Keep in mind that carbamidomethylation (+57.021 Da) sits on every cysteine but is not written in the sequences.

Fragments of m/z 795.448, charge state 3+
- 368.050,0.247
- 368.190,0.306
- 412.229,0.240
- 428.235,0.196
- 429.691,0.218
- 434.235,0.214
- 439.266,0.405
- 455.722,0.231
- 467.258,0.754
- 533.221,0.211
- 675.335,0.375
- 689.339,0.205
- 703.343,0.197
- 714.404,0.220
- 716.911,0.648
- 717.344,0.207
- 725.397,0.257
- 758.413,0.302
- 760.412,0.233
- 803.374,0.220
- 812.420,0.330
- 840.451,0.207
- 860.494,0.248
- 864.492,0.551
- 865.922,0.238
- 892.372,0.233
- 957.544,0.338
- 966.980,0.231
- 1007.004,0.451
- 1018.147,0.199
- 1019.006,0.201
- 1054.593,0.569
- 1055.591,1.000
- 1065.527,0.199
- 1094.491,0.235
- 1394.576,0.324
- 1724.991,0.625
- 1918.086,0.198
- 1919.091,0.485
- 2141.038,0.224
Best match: AGVPAAPPPPPPPLAPPLIMENLK [strong]
Modifications: none | Elemental formula: C113H182N26O28S | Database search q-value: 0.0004 | Neutral mass: 2383.322 Da | Stretches of unproven order: A1-A6, P12-A15, L18-K24
Assigned peaks: int PAAPP at 434.235; a6 at 439.266; b6 at 467.258; y13^2 at 716.911; b9 at 758.413; y7 at 860.494; y8 at 957.544; y9 at 1054.593; y18 at 1918.086

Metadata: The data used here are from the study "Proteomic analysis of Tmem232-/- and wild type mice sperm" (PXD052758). Derived from Mus musculus. The sample: material: sperm from caudal epididymis; time: 8 weeks old; multiplexed genotypes: Tmem232 knockout and wild type. Digestion protease: trypsin. Data were collected on timsTOF Pro. Where isotope peaks gave a fragment's charge, it was converted to its singly charged m/z.